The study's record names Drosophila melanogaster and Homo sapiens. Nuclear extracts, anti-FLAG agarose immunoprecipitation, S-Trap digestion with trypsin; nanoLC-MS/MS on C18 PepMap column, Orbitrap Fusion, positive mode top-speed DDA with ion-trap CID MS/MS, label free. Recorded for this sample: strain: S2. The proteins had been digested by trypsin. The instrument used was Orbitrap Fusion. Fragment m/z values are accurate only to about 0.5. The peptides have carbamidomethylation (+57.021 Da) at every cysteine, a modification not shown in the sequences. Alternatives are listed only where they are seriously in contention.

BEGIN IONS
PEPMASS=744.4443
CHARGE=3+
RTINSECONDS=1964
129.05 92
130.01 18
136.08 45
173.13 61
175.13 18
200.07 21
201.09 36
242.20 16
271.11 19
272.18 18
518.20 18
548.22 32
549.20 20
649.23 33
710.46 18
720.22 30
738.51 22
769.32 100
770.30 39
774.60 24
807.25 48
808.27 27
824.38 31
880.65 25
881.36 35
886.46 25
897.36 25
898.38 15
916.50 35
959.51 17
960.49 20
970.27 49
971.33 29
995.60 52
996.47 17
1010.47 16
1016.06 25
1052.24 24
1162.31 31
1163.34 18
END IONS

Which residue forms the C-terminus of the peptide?
R = arginine.

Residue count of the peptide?
A total of 20 residues.

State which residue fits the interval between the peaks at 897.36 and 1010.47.
Spacing 113.11 -> leucine or isoleucine (L/I), residue mass 113.08.

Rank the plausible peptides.
- KLAFYDVLGTLIKPSTLVPR: near certain

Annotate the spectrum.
{"immonium Y": 136.08, "y1": 175.13, "b2": 242.20, "b6-H2O": 720.22, "y7": 769.32, "y7 M+1": 770.30, "b15 2+": 824.38, "y16 2+": 886.46, "y8": 897.36, "y8 M+1": 898.38, "y17 2+": 960.49, "y18 2+": 995.60, "y9": 1010.47, "y19 2+": 1052.24}

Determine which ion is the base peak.
m/z 769.32 = y7; the last 7 residues (PSTLVPR), charge 1+.

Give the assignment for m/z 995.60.
Peak at m/z 995.60, assigned y18 2+: the last 18 residues (AFYDVLGTLIKPSTLVPR), charge 2+.